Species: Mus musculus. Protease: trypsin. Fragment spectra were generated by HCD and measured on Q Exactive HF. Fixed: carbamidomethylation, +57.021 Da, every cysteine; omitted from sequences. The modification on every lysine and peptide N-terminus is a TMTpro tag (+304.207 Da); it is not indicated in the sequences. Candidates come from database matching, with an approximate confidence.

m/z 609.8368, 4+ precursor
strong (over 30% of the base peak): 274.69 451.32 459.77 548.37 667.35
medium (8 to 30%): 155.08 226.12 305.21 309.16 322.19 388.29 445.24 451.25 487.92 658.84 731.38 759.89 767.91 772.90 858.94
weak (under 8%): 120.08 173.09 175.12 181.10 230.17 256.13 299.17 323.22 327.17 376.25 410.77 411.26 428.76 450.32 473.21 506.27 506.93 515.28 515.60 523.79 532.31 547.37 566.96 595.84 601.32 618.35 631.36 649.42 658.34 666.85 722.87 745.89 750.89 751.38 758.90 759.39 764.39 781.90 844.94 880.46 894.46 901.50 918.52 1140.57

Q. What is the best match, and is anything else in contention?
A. RRWDQTADQTPGATPK 99%

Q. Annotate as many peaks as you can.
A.
155.08: internal PG
173.09: internal TA
226.12: internal PGA
256.13: internal TPG
274.69: y_2^2
305.21: whole tag
309.16: internal QTP-H2O
327.17: internal QTP
428.76: y_6-H2O^2
445.24: b_8^3
451.25: b_4-NH3^2
451.32: y_1
459.77: b_4^2
487.92: b_9^3
515.28: b_5-NH3^2
523.79: b_5^2
548.37: y_2
601.32: b_7-NH3^2
649.42: y_3
658.34: b_8-H2O^2
658.84: b_8-NH3^2
667.35: b_8^2
722.87: b_9-NH3^2
731.38: b_9^2
772.90: b_10-H2O^2
781.90: b_10^2
858.94: b_12^2
894.46: b_13^2
901.50: b_4-NH3
918.52: b_4